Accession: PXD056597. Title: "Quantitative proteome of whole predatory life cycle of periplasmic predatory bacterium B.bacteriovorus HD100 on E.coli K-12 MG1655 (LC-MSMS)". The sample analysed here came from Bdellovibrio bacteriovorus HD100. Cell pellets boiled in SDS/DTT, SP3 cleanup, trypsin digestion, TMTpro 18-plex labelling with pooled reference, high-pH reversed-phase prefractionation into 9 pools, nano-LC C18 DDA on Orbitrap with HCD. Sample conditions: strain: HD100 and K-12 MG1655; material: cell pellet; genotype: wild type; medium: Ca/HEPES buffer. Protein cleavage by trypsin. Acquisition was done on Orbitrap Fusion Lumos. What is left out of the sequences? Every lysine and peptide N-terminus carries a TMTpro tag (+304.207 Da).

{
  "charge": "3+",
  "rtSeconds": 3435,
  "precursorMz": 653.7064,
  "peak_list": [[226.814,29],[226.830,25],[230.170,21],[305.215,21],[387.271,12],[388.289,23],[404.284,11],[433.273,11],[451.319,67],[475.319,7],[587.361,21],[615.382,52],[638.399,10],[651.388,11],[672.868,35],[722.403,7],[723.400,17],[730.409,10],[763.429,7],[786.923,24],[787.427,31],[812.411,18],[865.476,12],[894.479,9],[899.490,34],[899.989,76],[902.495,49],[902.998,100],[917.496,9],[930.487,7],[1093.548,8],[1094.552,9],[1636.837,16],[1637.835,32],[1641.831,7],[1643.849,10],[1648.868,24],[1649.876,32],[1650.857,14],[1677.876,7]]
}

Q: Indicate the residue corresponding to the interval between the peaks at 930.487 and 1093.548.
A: A difference of 163.061 is observed; it matches tyrosine (Y), residue mass 163.063.

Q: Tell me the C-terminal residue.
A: Arginine (R).

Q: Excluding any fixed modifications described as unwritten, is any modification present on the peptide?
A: No, nothing to report.

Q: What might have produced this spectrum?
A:
1) EKYAEDVEIVR	0.99

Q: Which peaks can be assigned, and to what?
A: y3 = 387.271, y5 = 615.382, y6 = 730.409, y8 = 930.487, y9 = 1093.548, y10++ = 763.429, b6++ = 672.868, b7++ = 722.403, b8++ = 786.923, whole tag = 305.215, b8++ 13C = 787.427, y9 13C = 1094.552

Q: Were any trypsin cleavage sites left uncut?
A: 1 (after K2).